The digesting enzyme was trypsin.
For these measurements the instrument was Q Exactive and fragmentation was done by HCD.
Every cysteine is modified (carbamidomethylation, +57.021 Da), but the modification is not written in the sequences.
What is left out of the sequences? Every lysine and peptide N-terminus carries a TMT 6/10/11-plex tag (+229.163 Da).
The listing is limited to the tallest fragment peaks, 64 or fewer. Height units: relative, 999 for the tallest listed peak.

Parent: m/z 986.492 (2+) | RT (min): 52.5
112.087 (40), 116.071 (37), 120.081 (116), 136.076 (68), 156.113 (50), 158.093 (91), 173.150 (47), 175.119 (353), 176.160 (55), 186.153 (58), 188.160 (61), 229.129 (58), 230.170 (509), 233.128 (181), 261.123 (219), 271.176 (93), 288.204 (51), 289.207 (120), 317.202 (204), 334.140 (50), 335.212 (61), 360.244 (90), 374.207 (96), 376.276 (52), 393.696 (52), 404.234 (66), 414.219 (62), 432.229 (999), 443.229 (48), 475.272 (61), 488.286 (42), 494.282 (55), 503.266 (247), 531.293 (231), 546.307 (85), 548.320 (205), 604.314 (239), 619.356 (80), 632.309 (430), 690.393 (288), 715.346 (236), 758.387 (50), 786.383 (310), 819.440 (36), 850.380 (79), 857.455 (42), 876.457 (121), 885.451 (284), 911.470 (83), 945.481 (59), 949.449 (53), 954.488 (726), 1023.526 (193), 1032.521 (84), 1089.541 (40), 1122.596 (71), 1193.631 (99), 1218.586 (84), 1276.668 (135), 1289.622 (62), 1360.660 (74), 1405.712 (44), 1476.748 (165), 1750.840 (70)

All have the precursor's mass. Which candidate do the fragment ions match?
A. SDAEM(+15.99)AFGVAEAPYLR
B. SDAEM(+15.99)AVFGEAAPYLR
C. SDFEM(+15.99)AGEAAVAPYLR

B; SDAEM(+15.99)AVFGEAAPYLR. Matches (b and y ions) = 12 for A, 16 for B and 6 for C.

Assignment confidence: confident
Peaks accounted for: 112.087 = R-NH3 immonium; 120.081 = F immonium; 136.076 = Y immonium; 158.093 = y1-NH3; 175.119 = y1; 230.170 = cleaved tag; 233.128 = internal PY-CO; 261.123 = internal PY; 271.176 = y2-NH3; 288.204 = y2; 289.207 = a1; 317.202 = b1; 334.140 = internal FGE; 374.207 = internal PYL; 404.234 = a2; 414.219 = b2-H2O; 432.229 = b2; 475.272 = a3; 503.266 = b3; 531.293 = y4-NH3; 548.320 = y4; 604.314 = a4; 619.356 = y5; 632.309 = b4; 690.393 = y6; 715.346 = b5-CH4SO; 786.383 = b6-CH4SO; 819.440 = y7; 850.380 = b6; 876.457 = y8; 885.451 = b7-CH4SO; 949.449 = b7; 954.488 = prec-CH4SO++; 1023.526 = y9; 1032.521 = b8-CH4SO; 1089.541 = b9-CH4SO; 1122.596 = y10; 1193.631 = y11; 1218.586 = b10-CH4SO; 1276.668 = y12-CH4SO; 1289.622 = b11-CH4SO; 1360.660 = b12-CH4SO; 1405.712 = y13-CH4SO; 1476.748 = y14-CH4SO